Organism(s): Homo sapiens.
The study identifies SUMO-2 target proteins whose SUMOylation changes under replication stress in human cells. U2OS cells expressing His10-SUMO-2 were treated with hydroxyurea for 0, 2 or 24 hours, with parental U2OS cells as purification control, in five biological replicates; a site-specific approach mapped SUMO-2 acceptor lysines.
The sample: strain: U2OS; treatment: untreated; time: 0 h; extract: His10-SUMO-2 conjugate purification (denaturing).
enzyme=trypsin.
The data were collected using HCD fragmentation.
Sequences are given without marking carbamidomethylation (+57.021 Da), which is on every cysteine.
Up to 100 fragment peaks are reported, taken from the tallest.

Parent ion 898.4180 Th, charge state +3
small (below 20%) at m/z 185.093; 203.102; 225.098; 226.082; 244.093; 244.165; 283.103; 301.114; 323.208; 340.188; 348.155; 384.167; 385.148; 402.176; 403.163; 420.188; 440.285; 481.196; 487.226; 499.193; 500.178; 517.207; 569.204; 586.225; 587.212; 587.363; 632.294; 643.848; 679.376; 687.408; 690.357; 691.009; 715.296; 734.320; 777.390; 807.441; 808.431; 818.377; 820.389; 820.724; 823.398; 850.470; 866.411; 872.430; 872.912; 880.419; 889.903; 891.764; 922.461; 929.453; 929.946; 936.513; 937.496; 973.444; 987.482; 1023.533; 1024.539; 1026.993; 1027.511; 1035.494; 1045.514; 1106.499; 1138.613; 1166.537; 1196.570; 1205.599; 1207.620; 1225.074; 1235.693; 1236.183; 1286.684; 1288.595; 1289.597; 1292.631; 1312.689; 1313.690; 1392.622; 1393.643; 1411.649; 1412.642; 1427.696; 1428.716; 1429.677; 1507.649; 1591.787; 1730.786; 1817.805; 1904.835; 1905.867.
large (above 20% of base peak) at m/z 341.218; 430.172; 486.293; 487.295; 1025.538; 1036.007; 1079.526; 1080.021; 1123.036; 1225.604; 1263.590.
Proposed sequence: ENGFSSPPQIKDEPEDDGYFVPPK with an M+1 precursor
Certainty: 0.90
Other contenders: none close
Formula: C121H174N28O42; Bonds covered: 17 of 23; Source protein: DNA topoisomerase 1 (TOP1, P11387); Position in protein: 107-130; Measured neutral mass: 2692.232 Da (M+1 peak); Residues the ladder does not order: E1-N2, P8-I10, E15-D16, G18-Y19, P23-K24
Peak annotations: 185.09 internal-SP | 226.08 b2-H2O | 244.09 b2 | 244.17 y2 | 283.10 b3-H2O | 301.11 b3 | 323.21 y3-H2O | 341.22 y3 | 430.17 b4-H2O | 440.29 y4 | 517.21 b5-H2O | 587.36 y5 | 632.29 y11(2+) | 679.38 internal-PPQIKD | 807.44 y7 | 818.38 y14(2+) | 866.41 y15-NH3(2+) | 922.46 y8 | 929.95 y16-H2O(2+) | 987.48 y17(2+) | 1026.99 y18-H2O(2+) | 1027.51 y18-NH3(2+) | 1036.01 y18(2+) | 1079.53 y19(2+) | 1080.02 y19(2+) 13C | 1123.04 y20(2+) | 1166.54 y10 | 1196.57 y21(2+) | 1225.07 y22(2+) | 1263.59 y11 | 1392.62 y12 | 1411.65 b13-H2O | 1412.64 b13-NH3 | 1429.68 b13 | 1507.65 y13